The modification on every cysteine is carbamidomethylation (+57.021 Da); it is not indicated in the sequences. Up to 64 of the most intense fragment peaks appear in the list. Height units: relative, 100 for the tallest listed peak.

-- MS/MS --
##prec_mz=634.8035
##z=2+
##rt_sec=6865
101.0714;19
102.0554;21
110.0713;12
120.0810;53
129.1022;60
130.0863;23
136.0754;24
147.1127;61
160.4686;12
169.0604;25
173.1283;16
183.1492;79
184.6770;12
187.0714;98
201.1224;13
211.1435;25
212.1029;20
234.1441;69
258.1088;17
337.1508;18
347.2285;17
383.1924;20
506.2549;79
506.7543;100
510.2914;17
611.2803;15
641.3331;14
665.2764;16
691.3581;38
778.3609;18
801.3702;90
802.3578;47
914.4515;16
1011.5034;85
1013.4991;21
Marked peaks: 147.11 (y1 +K); 234.14 (y2 +S); 347.23 (y3 +I); 510.29 (y4 +Y); 641.33 (y5 +M); 801.37 (y6 +C); 914.45 (y7 +L); 1011.50 (y8 +P); 506.25 (y8++); 187.07 (b2 +EG); 258.11 (b3 +A); 129.10 (y1-H2O); 130.09 (y1-NH3); 169.06 (b2-H2O); 337.15 (b4-H2O); 102.06 (a1); 173.13 (int(IS-CO)); 183.15 (int(PL-CO)); 201.12 (int(IS)); 211.14 (int(PL)); 665.28 (int(PLCMY)); 778.36 (int(PLCMYI)); 136.08 (immonium Y); 506.75 (y8++ 13C)
Potential peptides:
  EGAPLCMYISK (confident, 99%)
Modifications: only the fixed ones; Formula: C55H89N13O17S2; Calculated mass: 1267.5941 Da; Mass error: -1.3 ppm; Protein: Translation factor tu domain 2 (THAPSDRAFT_269148, B8C469); Order not fixed by the main ion series: E1-G2

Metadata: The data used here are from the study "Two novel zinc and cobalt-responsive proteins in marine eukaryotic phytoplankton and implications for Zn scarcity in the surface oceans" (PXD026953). Sample conditions: organism: Thalassiosira pseudonana; strain: CCMP1335; material: whole cells; treatment: zinc added (no cobalt); time: log phase; medium: EDTA-buffered trace metal seawater medium. The digesting enzyme was trypsin. Data were collected on Q Exactive.